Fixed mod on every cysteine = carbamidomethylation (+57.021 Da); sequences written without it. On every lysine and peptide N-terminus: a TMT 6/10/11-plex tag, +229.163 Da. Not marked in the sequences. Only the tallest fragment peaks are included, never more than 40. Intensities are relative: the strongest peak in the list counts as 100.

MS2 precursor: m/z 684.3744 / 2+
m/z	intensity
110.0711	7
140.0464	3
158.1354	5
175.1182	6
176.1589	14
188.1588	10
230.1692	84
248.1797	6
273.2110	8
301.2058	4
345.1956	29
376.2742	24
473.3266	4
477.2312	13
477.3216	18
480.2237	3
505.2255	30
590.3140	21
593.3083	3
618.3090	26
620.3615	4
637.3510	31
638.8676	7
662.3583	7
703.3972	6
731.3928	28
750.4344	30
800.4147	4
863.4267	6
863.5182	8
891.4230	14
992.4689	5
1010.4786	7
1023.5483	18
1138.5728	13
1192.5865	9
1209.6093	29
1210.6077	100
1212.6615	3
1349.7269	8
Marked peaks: 376.2742: y1 +K; 477.3216: y2 +T; 637.3510: y3 +C; 750.4344: y4 +L; 863.5182: y5 +I; 1023.5483: y6 +C; 345.1956: b1 +D; 505.2255: b2 +C; 618.3090: b3 +I; 731.3928: b4 +L; 891.4230: b5 +C; 992.4689: b6 +T; 477.2312: a2; 590.3140: a3; 703.3972: a4; 863.4267: a5; 230.1692: tag ion
Putative peptide: DCILCTK (confidence 99%)
Elemental formula: C52[13C]8H104N12[15N]2O17S2; Error: -0.9 ppm; Intensity explained: 60%; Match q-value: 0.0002; Taxon: Nematostella vectensis; Order not fixed by the main ion series: none

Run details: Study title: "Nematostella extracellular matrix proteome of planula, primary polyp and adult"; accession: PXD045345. Derived from Nematostella vectensis. The sample: material: decellularized mesoglea (extracellular matrix). Digest: trypsin. MS used: Q Exactive.